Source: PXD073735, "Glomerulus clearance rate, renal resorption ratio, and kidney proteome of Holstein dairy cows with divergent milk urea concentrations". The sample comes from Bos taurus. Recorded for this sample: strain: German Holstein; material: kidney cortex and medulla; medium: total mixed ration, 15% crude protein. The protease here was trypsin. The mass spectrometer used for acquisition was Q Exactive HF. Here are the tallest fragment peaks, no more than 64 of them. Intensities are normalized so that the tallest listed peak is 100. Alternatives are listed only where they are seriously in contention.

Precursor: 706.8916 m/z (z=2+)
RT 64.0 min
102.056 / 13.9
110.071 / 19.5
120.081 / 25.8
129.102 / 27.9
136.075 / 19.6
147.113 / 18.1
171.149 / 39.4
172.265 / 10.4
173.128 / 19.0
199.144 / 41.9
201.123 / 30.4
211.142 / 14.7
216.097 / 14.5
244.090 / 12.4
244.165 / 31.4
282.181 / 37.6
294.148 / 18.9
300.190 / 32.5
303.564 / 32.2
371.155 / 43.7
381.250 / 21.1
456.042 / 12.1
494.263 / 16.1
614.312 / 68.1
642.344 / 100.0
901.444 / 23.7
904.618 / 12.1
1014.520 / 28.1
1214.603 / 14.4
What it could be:
1. VVTVLTWPGTN(+0.98)PK (prob. 85%)
Mods: deamidation on N11; Formula: C66H105N15O19; Error: -1.7 ppm; Explained intensity: 58%; Bond coverage: 7 of 12; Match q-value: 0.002; Stretches of unproven order: T6-W7, P8-N11
Peaks accounted for:
102.056 / 13.9 (unknown)
110.071 / 19.5 (unknown)
120.081 / 25.8 (unknown)
129.102 / 27.9 (y1-H2O)
136.075 / 19.6 (unknown)
147.113 / 18.1 (y1)
171.149 / 39.4 (a2)
172.265 / 10.4 (unknown)
173.128 / 19.0 (int. VT-CO)
199.144 / 41.9 (b2)
201.123 / 30.4 (int. VT)
211.142 / 14.7 (unknown)
216.097 / 14.5 (unknown)
244.090 / 12.4 (unknown)
244.165 / 31.4 (y2)
282.181 / 37.6 (b3-H2O)
294.148 / 18.9 (unknown)
300.190 / 32.5 (b3)
303.564 / 32.2 (unknown)
371.155 / 43.7 (int. PGTN(+0.98))
381.250 / 21.1 (b4-H2O)
456.042 / 12.1 (unknown)
494.263 / 16.1 (unknown)
614.312 / 68.1 (y6)
642.344 / 100.0 (unknown)
901.444 / 23.7 (y8)
904.618 / 12.1 (unknown)
1014.520 / 28.1 (y9)
1214.603 / 14.4 (unknown)